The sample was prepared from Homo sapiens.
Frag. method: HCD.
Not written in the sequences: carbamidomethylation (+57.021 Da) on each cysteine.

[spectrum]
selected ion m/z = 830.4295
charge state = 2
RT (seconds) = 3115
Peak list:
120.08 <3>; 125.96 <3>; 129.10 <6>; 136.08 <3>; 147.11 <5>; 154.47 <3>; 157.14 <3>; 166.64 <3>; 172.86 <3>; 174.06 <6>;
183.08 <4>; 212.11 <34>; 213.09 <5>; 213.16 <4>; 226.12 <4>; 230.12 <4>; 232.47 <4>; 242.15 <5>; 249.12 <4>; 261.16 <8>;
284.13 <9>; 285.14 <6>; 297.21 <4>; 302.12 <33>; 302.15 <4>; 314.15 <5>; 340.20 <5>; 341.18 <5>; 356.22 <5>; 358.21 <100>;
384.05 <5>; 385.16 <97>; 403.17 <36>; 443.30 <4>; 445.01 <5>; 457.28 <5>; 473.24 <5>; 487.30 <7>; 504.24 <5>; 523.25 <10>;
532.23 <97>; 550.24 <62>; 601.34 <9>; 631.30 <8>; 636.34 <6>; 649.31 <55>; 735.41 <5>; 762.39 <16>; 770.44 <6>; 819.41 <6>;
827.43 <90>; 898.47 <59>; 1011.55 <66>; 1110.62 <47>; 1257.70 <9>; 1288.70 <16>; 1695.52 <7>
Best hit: (ac)-MQTFVLAPEGSVPNK
Estimated confidence: near certain, 99%
PTMs: acetylation on the N-terminus | Chemical formula: C74H118N18O23S | Calculated mass: 1658.8338 Da | Precursor mass error: +6.4 ppm | Explained intensity: 86% | Protein: Ras GTPase-activating protein-binding protein 2 (G3BP2, Q9UN86) | Taxon: Homo sapiens | Measured neutral mass: 1658.844 Da | Order not shown by the fragments: P8-E9, G10-S11
Ion assignments:
147.11	y1+ +K
261.16	y2+ +N
358.21	y3+ +P
457.28	y4+ +V
601.34	y6+ +GS
827.43	y8+ +PE
898.47	y9+ +A
1011.55	y10+ +L
1110.62	y11+ +V
1257.70	y12+ +F
174.06	b1+ +(ac)-M
302.12	b2+ +Q
403.17	b3+ +T
550.24	b4+ +F
649.31	b5+ +V
762.39	b6+ +L
129.10	y1-H2O+
340.20	y3-H2O+
341.18	y3-NH3+
385.16	b3-H2O+
532.23	b4-H2O+
631.30	b5-H2O+
212.11	PN internal
213.16	VL internal
230.12	QT internal
249.12	TF internal
284.13	PEG internal
120.08	imm F